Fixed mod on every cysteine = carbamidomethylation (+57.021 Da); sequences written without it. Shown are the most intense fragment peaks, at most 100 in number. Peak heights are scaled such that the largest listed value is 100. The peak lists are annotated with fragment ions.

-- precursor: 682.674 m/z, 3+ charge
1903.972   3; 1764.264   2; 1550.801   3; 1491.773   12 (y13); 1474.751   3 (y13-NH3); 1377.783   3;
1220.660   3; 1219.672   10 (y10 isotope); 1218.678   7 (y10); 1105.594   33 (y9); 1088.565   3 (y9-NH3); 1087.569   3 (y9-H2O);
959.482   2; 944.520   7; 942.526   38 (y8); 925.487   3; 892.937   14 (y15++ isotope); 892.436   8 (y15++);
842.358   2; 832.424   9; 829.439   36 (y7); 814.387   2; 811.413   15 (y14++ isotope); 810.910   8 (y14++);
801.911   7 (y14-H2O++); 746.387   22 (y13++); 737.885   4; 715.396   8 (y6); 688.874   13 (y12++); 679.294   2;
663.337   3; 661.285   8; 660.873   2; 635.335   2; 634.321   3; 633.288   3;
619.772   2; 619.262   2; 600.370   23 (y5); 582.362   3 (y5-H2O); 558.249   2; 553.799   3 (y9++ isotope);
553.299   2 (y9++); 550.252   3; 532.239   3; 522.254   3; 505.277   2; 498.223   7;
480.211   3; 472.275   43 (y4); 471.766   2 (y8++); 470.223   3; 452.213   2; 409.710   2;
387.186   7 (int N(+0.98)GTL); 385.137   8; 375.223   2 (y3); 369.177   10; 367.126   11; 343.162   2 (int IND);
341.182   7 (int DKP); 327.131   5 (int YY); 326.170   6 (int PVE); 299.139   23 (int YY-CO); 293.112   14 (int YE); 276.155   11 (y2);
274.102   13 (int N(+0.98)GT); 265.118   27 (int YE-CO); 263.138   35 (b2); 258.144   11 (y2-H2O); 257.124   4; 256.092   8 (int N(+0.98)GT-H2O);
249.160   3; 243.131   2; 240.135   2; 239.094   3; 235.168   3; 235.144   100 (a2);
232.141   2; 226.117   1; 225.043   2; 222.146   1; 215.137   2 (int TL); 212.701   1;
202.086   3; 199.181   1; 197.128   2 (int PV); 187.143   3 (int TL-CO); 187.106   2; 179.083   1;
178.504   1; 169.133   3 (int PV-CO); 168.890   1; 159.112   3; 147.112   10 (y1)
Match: VYYEN(+0.98)GTLYINDKPVEK
Chance of being right: 99%
PTMs: deamidation on N5; Elemental formula: C94H140N20O31; Share of listed intensity explained: 79%; Backbone bonds with an ion: 14 of 16; Species: Bdellovibrio bacteriovorus; Measured neutral mass: 2045.000 Da

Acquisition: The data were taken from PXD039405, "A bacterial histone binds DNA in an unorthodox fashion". Experimental condition: organism: Bdellovibrio bacteriovorus; material: cells; extract: whole cell extract; method: Q Exactive, HCD, 120 min gradient. The peptides result from digestion with trypsin. Spectra were acquired by HCD fragmentation.